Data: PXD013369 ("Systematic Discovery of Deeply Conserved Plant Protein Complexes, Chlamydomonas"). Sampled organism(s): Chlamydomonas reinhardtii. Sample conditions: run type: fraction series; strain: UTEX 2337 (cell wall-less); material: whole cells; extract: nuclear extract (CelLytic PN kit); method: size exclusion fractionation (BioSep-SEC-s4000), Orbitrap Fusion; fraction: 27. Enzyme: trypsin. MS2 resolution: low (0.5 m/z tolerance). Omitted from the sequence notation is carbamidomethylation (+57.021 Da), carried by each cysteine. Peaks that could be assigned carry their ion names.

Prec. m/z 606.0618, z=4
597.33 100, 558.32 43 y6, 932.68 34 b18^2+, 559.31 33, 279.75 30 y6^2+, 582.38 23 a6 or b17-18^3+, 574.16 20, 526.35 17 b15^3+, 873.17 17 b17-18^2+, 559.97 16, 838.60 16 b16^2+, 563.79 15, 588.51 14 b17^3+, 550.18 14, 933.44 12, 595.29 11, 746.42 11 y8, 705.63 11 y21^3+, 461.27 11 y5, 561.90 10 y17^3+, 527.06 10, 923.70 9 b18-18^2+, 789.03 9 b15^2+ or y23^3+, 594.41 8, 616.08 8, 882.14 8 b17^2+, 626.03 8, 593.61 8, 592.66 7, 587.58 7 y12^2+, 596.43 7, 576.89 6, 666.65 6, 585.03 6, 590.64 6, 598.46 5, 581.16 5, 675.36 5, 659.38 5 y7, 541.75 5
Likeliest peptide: GLHSSKEPAANRVNDVSTPGSAAR
Match confidence: 90%
PTMs: none
Formula: C99H165N35O36
Precursor mass error: +1.0 ppm
Bond coverage: 8 of 23
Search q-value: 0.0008
Protein: Uncharacterized protein (CHLRE_11g477850v5, A0A2K3D8G2)
Organism: Chlamydomonas reinhardtii
Neutral mass: 2420.218 Da
Residues whose order the peaks leave open: G1-H3, S4-E7, P8-R12, V13-D15, G20-R24